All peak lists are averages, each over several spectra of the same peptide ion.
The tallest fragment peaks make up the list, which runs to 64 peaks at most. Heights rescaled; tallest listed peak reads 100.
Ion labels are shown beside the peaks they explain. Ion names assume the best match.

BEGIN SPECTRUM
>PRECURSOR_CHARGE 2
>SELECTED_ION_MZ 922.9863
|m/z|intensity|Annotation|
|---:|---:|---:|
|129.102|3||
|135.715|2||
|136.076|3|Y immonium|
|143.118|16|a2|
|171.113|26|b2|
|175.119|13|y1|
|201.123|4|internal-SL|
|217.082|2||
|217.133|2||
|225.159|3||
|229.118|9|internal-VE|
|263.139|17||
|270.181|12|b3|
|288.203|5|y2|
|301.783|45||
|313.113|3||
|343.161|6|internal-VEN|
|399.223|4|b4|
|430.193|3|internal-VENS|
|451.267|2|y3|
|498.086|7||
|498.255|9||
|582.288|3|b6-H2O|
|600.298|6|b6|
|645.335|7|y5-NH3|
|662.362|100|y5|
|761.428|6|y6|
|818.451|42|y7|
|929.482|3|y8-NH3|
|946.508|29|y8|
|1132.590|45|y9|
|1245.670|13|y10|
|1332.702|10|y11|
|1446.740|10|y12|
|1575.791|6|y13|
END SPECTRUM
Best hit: AVVENSLWQGVPNYLR
Estimated confidence: 0.99
PTMs: none; Theoretical neutral mass: 1843.9581 Da; Matched intensity: 80%; Bonds covered: 13 of 15; Organism: Escherichia coli

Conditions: The material is from Escherichia coli. Frag. method: HCD.